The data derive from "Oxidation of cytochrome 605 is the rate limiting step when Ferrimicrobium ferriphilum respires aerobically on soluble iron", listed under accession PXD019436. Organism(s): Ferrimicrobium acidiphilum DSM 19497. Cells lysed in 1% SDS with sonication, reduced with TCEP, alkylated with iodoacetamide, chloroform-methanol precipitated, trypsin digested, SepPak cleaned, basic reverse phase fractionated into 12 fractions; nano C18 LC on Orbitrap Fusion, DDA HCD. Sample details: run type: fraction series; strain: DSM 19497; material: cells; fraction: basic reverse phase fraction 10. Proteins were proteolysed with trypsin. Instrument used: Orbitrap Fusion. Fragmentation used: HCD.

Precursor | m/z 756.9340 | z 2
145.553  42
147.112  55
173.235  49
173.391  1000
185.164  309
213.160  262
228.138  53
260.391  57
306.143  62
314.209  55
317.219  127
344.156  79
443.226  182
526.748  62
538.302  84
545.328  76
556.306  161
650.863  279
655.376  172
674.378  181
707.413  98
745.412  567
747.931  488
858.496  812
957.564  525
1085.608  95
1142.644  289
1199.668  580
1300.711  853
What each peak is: 147.11 is y1 +K; 317.22 is y3 +GL; 545.33 is y5 +EV; 674.38 is y6 +E; 745.41 is y7 +A; 858.50 is y8 +I; 957.56 is y9 +V; 1085.61 is y10 +Q; 1142.64 is y11 +G; 1199.67 is y12 +G; 1300.71 is y13 +T; 650.86 is y13 2+; 707.41 is y14 2+ +L; 213.16 is b2 +VL; 314.21 is b3 +T; 556.31 is b6 +GGQ; 655.38 is b7 +V; 538.30 is b6-H2O; 185.16 is a2; 747.93 is precursor-H2O 2+; 344.16 is int(TGGQ)
First choice: VLTGGQVIAEEVGLK
Certainty: secure
Competing matches: none close
PTMs: none
Elemental formula: C67H117N17O22
Monoisotopic mass: 1511.8559 Da
Mass error: -1.6 ppm
Cleavages seen: 12 of 14
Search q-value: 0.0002
From protein: Chaperonin GroEL (groEL2, A0A0D8FX83)
Residues: 292-306
Precursor neutral mass: 1511.853 Da